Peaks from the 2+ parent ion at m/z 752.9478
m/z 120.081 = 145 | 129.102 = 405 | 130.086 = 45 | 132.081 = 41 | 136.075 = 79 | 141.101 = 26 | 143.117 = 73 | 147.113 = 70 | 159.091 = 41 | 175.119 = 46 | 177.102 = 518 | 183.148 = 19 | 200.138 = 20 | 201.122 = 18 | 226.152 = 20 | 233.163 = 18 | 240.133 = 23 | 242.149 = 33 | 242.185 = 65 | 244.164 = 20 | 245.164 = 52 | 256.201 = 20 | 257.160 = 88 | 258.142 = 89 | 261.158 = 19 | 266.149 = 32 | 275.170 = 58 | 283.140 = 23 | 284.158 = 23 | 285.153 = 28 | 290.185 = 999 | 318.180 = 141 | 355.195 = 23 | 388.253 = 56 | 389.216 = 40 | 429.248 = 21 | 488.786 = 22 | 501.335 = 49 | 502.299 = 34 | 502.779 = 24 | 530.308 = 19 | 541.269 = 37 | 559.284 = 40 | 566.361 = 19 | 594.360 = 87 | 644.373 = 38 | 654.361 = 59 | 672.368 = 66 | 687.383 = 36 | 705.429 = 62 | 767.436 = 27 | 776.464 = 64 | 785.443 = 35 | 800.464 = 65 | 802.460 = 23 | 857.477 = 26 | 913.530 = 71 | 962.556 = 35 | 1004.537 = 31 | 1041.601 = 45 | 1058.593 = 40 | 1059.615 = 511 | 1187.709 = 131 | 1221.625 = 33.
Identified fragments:
120.08	imm(F)
129.10	y1-H2O
130.09	y1-NH3
147.11	y1
177.10	a1
226.15	int(KP)
233.16	int(FL-CO)
242.15	int(LQ)
242.19	int(LK)
257.16	y2-H2O
258.14	y2-NH3
261.16	int(FL)
266.15	int(PSV-H2O)
275.17	y2
284.16	int(PSV)
290.19	a2
318.18	b2
355.20	int(PSVA)
388.25	y3
389.22	int(AGFL)
429.25	b8²⁺
501.34	y4
502.30	int(FLLQ)
502.78	b9²⁺
530.31	y10²⁺
559.28	int(PSVAGF)
594.36	y11²⁺
705.43	y6
776.46	y7
800.46	b7
857.48	b8
962.56	y9
1004.54	b9
1041.60	y10-H2O
1059.62	y10
1187.71	y11
Shortlist: {"[Carbamidomethyl]-FLKPSVAGFLLQK": 0.65}
Observed mass: 1503.881 Da

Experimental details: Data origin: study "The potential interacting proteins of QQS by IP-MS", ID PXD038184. Origin (species): Arabidopsis thaliana. Conditions of this sample: material: anthers; time: flower stage 12-15; extract: immunoprecipitate. Protein digestion was performed with trypsin. These are HCD spectra acquired on LTQ.